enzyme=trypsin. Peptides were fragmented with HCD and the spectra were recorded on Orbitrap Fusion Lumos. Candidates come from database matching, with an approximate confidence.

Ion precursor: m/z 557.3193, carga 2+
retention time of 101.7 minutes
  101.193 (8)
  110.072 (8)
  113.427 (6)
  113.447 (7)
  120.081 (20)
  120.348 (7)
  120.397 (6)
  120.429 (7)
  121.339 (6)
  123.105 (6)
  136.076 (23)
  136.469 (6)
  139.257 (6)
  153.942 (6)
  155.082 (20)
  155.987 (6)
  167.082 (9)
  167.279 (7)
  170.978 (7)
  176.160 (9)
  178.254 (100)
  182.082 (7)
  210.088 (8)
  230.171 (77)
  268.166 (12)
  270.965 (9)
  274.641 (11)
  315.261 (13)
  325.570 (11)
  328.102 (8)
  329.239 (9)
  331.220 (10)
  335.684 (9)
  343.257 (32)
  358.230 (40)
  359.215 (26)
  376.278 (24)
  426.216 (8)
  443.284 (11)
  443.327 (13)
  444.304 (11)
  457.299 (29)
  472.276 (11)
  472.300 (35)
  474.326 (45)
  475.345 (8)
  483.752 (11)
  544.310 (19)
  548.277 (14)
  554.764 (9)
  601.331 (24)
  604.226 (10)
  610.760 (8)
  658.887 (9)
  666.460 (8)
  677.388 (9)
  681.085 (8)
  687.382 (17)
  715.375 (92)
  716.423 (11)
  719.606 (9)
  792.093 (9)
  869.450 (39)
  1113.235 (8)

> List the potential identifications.
(tmt)-QWGNPGLI
Confidence: probable

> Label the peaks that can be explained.
tag ion at 230.171, b1 at 358.230, b2 at 544.310, b3 at 601.331, a4 at 687.382, b4 at 715.375, b6 at 869.450

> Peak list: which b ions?
b1, b2, b3, b4 and b6.

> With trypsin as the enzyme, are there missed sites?
None were missed.